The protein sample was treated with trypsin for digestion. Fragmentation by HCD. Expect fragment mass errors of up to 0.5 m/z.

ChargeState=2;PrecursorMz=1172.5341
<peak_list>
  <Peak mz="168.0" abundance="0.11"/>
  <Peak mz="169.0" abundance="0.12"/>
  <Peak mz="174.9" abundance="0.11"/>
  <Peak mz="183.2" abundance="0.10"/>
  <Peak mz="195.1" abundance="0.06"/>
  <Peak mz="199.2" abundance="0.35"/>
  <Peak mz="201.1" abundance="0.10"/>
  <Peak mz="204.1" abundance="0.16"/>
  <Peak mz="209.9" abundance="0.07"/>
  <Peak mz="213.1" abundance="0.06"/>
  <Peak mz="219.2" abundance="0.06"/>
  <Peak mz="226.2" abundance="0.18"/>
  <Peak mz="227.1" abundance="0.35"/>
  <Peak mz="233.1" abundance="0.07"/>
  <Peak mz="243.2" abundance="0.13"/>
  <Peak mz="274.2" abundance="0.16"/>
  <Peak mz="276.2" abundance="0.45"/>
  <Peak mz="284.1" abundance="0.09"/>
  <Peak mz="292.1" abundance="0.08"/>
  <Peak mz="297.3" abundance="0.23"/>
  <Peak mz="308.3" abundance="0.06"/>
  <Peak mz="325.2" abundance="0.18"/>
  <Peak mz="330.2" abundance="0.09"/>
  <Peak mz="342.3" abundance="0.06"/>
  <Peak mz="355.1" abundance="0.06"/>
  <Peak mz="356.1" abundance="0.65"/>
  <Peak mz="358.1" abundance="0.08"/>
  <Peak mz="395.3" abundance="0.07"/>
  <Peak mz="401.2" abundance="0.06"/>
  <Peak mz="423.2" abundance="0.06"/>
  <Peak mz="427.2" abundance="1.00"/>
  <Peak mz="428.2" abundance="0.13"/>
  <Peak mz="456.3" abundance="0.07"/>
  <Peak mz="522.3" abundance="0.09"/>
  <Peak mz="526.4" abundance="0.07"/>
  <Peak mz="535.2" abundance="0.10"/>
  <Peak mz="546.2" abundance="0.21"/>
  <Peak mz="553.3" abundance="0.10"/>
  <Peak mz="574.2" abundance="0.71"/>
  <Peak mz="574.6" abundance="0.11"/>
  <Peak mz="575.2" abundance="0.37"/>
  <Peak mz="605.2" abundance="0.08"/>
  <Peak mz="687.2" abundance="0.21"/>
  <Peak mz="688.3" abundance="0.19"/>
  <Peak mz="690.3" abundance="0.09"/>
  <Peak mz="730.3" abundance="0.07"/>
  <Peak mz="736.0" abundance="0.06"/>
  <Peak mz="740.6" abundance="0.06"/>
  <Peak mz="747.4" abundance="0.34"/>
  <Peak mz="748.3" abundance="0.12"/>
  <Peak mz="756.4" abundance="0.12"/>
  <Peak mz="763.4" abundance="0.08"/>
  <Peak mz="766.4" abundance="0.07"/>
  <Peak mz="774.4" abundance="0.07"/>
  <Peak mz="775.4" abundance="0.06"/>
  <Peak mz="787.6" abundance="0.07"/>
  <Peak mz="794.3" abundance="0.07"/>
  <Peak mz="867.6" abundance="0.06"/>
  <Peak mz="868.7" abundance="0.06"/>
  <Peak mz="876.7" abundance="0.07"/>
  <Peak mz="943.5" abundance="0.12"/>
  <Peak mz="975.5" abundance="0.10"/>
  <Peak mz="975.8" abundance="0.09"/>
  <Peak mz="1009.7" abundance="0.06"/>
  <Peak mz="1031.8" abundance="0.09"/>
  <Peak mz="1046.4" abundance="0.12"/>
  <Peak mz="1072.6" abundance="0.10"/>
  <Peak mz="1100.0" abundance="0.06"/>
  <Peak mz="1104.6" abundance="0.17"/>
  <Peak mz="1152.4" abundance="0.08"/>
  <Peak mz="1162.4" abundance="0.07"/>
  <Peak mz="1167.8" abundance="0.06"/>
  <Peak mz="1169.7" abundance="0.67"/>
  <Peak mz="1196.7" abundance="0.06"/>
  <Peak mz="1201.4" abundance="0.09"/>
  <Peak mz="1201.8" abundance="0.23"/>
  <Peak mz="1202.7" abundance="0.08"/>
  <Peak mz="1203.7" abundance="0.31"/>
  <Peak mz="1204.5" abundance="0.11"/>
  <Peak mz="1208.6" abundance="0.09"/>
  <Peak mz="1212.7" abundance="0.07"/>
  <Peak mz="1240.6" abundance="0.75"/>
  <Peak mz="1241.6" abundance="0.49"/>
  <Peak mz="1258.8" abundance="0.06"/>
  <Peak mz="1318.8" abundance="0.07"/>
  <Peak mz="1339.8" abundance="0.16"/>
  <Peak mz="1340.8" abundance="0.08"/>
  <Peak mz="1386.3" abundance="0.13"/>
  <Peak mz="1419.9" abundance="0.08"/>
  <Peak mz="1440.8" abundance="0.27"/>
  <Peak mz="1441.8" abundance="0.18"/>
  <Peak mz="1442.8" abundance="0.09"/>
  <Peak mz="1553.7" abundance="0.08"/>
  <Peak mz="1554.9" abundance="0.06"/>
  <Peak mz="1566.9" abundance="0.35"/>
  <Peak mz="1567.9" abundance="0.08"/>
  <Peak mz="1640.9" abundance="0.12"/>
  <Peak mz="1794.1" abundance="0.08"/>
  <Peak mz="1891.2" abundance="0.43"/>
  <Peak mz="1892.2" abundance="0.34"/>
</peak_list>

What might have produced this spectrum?
1. C(+57.02)DPAFLSITVAPENYMGSDTR (0.99)

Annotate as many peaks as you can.
1240.6 (y11), 1169.7 (y10), 1241.6 (y11 isotope), 276.2 (b2 or y2), 1440.8 (y13), 1441.8 (y13 isotope), 1104.6 (b10), 1339.8 (y12), 943.5 (y8), 1640.9 (y15), 1072.6 (y9), 535.2 (y5), 763.4 (a7), 1553.7 (y14), 1340.8 (y12 isotope), 774.4 (b7-NH3), 1554.9 (y14 isotope), 355.1 (b3-H2O)

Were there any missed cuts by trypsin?
Missed cleavages: none.